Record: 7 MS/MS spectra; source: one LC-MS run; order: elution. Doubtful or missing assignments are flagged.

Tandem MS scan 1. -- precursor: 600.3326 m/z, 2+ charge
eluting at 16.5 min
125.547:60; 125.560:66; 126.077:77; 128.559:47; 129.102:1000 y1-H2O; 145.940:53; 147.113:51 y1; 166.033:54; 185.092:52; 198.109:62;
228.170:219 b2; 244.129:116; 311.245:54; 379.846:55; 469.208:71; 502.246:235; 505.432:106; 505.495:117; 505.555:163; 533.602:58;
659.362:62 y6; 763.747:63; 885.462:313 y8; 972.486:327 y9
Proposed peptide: VKSPELQAEAK
Assignment confidence: 90%

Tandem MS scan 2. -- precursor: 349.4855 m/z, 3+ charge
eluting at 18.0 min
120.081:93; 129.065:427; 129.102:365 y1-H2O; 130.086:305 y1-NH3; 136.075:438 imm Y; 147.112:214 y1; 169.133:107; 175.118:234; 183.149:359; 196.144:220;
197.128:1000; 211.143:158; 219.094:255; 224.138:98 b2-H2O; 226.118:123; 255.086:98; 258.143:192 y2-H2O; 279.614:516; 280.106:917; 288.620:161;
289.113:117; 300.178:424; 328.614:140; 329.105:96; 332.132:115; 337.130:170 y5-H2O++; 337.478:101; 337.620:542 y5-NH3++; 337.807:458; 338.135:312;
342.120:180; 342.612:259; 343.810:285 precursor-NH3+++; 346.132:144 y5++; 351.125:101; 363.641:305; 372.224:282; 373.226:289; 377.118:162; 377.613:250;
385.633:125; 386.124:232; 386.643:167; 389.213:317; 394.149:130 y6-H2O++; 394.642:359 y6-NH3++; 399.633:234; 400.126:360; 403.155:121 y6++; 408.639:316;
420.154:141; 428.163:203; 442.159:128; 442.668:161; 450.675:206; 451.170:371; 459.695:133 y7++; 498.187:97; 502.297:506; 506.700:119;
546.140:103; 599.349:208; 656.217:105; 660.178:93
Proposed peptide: QINDYVEK, carrying a calcium ion in place of two protons (+37.947 Da) at an undetermined site
Assignment confidence: 90%

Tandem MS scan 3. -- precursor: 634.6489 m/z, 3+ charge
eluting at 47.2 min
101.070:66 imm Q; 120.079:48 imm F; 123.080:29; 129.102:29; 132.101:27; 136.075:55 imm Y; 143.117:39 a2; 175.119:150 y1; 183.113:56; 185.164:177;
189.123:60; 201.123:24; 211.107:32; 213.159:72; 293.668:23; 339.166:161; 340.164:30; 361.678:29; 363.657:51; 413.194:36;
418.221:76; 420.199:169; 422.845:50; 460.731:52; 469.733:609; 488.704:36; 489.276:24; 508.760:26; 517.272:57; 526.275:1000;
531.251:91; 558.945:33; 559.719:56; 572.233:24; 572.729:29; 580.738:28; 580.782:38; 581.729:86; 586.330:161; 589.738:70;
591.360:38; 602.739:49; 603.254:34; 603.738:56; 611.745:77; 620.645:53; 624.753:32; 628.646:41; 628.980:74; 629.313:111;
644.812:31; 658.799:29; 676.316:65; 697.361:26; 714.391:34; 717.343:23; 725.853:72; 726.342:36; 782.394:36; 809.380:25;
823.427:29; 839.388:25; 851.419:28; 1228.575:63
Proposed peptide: LGYNANTSVLSFQAVC(cam)R with an M+2 precursor
Assignment confidence: 45%

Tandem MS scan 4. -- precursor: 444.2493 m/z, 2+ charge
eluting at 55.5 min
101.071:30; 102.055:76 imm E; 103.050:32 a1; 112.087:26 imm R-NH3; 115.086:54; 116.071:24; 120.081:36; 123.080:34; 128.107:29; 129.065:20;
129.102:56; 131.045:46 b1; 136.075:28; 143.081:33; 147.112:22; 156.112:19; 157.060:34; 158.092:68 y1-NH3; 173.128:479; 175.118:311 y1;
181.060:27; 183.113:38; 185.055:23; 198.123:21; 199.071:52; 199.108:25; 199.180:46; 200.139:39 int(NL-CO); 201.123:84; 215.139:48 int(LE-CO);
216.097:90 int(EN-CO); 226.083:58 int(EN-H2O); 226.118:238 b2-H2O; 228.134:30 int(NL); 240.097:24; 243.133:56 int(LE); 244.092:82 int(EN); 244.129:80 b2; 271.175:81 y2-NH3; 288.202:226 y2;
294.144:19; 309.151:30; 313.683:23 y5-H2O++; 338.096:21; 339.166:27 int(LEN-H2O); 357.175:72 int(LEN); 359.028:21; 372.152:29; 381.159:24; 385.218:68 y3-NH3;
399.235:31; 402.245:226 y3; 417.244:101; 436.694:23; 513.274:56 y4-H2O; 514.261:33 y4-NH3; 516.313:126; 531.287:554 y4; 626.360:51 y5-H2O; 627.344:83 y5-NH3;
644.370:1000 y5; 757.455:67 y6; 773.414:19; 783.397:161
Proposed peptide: (carb)-SILENLR
Assignment confidence: 90%

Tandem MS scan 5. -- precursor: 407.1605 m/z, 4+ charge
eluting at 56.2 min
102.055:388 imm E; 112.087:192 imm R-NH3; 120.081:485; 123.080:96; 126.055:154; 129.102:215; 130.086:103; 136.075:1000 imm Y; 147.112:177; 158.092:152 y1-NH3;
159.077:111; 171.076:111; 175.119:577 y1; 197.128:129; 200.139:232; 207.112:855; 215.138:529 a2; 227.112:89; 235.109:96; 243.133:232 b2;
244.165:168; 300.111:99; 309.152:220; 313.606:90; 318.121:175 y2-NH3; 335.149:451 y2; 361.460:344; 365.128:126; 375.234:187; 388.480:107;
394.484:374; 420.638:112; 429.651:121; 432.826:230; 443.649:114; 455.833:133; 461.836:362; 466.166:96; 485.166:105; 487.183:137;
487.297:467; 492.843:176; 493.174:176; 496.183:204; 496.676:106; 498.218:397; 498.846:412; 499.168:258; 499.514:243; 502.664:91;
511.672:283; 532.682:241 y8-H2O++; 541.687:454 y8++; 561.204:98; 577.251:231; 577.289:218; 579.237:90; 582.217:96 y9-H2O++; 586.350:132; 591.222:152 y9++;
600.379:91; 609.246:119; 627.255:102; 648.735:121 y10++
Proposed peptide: LESDVSAQMEYC(cam)R and a calcium ion in place of two protons (+37.947 Da), position not fixed by the fragments
Assignment confidence: 90%

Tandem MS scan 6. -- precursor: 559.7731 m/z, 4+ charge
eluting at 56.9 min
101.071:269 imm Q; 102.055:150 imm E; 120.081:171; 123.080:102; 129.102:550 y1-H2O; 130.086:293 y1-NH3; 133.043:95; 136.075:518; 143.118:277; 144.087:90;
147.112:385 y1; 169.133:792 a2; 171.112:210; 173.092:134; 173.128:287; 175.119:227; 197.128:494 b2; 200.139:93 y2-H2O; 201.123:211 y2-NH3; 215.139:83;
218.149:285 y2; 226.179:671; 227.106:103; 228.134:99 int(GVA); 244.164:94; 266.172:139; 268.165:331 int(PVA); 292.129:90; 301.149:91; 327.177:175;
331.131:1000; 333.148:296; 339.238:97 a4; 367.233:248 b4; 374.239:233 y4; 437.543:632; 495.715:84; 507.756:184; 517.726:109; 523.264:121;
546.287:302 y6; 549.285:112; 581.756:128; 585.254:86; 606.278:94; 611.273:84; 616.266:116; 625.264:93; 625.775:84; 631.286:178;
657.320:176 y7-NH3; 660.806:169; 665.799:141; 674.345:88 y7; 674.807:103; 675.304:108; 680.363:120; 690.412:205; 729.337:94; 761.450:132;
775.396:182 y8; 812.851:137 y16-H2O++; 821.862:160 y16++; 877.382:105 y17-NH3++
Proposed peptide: VPVAVQGEDTVQSLTQGDGVAK with a calcium ion in place of two protons (+37.947 Da) (unlocalised)
Assignment confidence: 40%

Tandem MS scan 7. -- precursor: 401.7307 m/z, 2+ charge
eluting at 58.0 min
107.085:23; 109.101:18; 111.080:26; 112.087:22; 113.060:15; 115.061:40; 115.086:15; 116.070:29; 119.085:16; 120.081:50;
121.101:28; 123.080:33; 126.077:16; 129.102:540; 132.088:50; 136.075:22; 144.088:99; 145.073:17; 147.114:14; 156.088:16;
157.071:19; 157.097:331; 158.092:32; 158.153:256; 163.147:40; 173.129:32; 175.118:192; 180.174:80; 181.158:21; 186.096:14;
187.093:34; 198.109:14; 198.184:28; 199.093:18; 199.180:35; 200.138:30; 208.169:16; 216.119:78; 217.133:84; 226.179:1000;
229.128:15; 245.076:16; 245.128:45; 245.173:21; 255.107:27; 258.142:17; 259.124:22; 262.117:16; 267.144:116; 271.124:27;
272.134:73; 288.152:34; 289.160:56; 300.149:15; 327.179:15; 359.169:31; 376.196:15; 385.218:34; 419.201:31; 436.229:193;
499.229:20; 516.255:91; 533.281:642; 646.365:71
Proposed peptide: unassigned

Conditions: Species listed for the study: Mycobacterium tuberculosis and Homo sapiens. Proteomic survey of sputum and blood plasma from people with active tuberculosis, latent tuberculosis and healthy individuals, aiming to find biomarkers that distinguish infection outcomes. Proteins digested by filter-aided sample preparation (FASP) with trypsin; shotgun LC-MS/MS on an Ultimate 3000 nano-LC coupled to a Q Exactive mass spectrometer, data-dependent acquisition. Sample conditions: material: blood plasma; extract: FASP tryptic digest. Proteolysis: trypsin. The instrument was Q Exactive, and the fragmentation method was HCD.